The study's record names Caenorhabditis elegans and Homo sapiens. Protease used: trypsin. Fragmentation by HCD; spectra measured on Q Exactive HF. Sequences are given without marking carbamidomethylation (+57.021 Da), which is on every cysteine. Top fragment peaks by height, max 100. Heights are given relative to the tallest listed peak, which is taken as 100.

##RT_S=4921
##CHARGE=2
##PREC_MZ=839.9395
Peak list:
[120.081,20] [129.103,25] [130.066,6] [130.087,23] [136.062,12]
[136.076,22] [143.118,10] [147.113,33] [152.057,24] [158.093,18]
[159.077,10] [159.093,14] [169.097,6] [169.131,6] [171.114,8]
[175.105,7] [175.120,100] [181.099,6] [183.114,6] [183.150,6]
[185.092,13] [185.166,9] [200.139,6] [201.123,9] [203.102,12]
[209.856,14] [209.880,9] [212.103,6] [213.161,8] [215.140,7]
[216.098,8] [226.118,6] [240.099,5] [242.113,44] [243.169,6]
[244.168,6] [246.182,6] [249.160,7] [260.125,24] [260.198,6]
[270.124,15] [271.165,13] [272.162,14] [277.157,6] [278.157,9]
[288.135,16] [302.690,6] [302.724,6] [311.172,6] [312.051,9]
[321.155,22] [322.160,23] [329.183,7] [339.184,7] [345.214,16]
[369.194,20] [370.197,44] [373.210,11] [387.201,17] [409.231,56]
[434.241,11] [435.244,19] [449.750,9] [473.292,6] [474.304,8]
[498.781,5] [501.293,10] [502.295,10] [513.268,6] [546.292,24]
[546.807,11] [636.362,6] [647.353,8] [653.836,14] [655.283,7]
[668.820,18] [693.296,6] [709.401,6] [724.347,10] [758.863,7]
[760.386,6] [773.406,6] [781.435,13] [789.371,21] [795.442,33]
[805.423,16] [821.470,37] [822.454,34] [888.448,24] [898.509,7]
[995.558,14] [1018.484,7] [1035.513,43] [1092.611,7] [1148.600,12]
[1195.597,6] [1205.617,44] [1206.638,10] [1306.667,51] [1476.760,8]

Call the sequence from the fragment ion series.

In neutral form, the 2+ precursor at m/z 839.9395 has a mass of 1677.864 Da.

From the C-terminus, the y series, with water plus one proton (19.018) as its origin:
y1 175.120: +156.102 = R
y3 409.231: +234.111 = possibly A + Y, or F + S, or H + P (order not shown)
y4 546.292: +137.061 = H
y6 789.371: +243.079 = possibly D + Q, or E + N (order not shown)
y7 888.448: +99.077 = V
y8 1035.513: +147.065 = F
y9 1148.600: +113.087 = L/I
y10 1205.617: +57.017 = G
y11 1306.667: +101.050 = T
y13 1476.760: +170.093 = possibly A + V, or G + L/I (order not shown)
End of the y ladder to MH+: 202.11 = a mass that would fit T + T

b-ion series, N-terminus onward, starting at 1.007 (a proton):
b2 203.102: +202.095 = possibly A + M, or T + T (order not shown)
b3 260.125: +57.023 = G
b4 373.210: +113.085 = L/I

Sequence with mass gaps: <202.095>GLTGLFV<243.079>H<234.111>R. L stands for leucine or isoleucine, which have the same mass.

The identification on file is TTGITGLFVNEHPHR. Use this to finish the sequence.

202.095: TT, 202.095 by calculation
243.079: NE, 243.086 by calculation
234.111: PH, 234.112 by calculation
The peptide's calculated mass is 1677.859 Da.

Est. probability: 99%
Fragment annotation:
m/z 120.081: imm. F
m/z 158.093: y(1)-17
m/z 175.105: a(2)
m/z 175.120: y(1)
m/z 185.092: b(2)-18
m/z 203.102: b(2)
m/z 242.113: b(3)-18
m/z 260.125: b(3)
m/z 272.162: internal TGI
m/z 329.183: internal GITG
m/z 345.214: a(4)
m/z 373.210: b(4)
m/z 409.231: y(3)
m/z 513.268: b(6)-18
m/z 546.292: y(4)
m/z 653.836: y(11)^2+
m/z 789.371: y(6)
m/z 888.448: y(7)
m/z 1018.484: y(8)-17
m/z 1035.513: y(8)
m/z 1148.600: y(9)
m/z 1205.617: y(10)
m/z 1306.667: y(11)
m/z 1476.760: y(13)